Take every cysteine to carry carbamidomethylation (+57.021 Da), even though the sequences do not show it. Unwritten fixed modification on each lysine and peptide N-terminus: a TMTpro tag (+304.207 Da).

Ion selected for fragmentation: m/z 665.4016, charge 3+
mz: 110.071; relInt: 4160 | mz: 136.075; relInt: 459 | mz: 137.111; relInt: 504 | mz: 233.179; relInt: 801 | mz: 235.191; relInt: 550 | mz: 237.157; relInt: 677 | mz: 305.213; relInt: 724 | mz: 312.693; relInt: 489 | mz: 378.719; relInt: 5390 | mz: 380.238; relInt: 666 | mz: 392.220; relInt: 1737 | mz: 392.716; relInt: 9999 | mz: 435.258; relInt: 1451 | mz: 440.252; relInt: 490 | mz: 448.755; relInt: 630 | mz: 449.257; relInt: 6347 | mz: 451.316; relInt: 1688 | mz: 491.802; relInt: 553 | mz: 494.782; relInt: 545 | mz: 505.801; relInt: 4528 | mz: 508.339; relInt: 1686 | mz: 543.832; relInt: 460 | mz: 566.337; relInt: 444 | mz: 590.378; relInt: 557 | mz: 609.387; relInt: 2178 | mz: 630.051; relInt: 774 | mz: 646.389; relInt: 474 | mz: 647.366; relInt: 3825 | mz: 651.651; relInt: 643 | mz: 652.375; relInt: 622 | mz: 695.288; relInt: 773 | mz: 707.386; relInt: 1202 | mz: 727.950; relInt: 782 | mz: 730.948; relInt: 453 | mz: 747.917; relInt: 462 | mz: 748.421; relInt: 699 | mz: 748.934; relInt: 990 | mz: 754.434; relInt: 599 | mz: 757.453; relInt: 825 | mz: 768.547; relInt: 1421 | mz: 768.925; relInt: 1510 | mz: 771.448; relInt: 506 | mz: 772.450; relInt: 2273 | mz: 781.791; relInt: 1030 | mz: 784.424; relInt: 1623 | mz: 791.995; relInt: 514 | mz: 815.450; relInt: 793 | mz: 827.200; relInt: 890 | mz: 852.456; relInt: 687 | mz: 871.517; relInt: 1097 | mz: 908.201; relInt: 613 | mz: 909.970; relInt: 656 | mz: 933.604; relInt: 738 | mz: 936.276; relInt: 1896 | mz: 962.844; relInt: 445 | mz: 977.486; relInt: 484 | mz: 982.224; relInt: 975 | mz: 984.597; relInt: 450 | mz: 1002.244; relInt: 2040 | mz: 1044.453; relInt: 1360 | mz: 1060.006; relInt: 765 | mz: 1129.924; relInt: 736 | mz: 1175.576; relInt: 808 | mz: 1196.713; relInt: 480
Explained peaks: y1 = 451.316; y2 = 508.339; y3 = 609.387; y4 = 772.450; y5 = 871.517; y6 = 984.597; b3 = 647.366; b4 = 784.424; b4^2 = 392.716; b5^2 = 449.257; b6^2 = 505.801; y4-18 = 754.434; b5-18^2 = 440.252; immonium H = 110.071; immonium Y = 136.075; intact tag = 305.213
Ranked matches: {"LNDHLLLVYTGK": "99%"}
Molecular formula: C80[13C]14H154N18[15N]4O24
Calculated monoisotopic mass: 1993.1857 Da
Precursor mass error: -1.4 ppm
Matched intensity: 49%
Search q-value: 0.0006
Protein match: L-fucose kinase (FCSK, Q8N0W3)
Protein positions: 923-934
Species: Homo sapiens
Precursor neutral mass: 1993.183 Da
Order not fixed by the main ion series: L1-D3

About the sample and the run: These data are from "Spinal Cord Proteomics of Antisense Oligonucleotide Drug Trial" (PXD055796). The sample analysed here came from Homo sapiens. Sample conditions: run type: fraction series; material: spinal cord tissue; extract: high-pH reversed-phase peptide fraction; fraction: 25. The digestion used trypsin. Which instrument and fragmentation? Orbitrap Astral and HCD.